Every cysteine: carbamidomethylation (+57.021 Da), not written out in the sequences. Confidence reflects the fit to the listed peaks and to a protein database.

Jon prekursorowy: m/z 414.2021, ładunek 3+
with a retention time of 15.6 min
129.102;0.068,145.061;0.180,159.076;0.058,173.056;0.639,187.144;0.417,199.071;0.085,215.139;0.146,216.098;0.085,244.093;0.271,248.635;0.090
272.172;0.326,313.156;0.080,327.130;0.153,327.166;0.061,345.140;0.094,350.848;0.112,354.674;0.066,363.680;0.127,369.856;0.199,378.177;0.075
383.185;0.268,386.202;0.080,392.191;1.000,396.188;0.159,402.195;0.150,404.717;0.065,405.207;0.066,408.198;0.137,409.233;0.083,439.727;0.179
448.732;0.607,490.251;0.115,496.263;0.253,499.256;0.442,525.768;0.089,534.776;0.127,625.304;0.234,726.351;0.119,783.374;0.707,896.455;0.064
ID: DGATLGTESHPR
How sure: firm, 99%
Modifications: none
Elemental formula: C50H81N17O20
Calculated monoisotopic mass: 1239.5844 Da
Intensity explained: 86%
Peak identities:
129.102;0.068 (?),145.061;0.180 (a2),159.076;0.058 (int. GT),173.056;0.639 (b2),187.144;0.417 (int. TL-28),199.071;0.085 (?),215.139;0.146 (int. TL),216.098;0.085 (a3),244.093;0.271 (b3),248.635;0.090 (y4(2+))
272.172;0.326 (y2),313.156;0.080 (y5(2+)),327.130;0.153 (b4-18),327.166;0.061 (?),345.140;0.094 (b4),350.848;0.112 (?),354.674;0.066 (y6-18(2+)),363.680;0.127 (y6(2+)),369.856;0.199 (?),378.177;0.075 (?)
383.185;0.268 (y7-18(2+)),386.202;0.080 (?),392.191;1.000 (y7(2+)),396.188;0.159 (?),402.195;0.150 (?),404.717;0.065 (?),405.207;0.066 (?),408.198;0.137 (p-18(3+)),409.233;0.083 (y3),439.727;0.179 (y8-18(2+))
448.732;0.607 (y8(2+)),490.251;0.115 (y9-18(2+)),496.263;0.253 (y4),499.256;0.442 (y9(2+)),525.768;0.089 (y10-18(2+)),534.776;0.127 (y10(2+)),625.304;0.234 (y5),726.351;0.119 (y6),783.374;0.707 (y7),896.455;0.064 (y8)

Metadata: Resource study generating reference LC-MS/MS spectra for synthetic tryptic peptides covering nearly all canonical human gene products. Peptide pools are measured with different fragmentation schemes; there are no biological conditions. The sample: run type: standard. Fragmentation = HCD. No biological sample was used; the peptides were synthesised.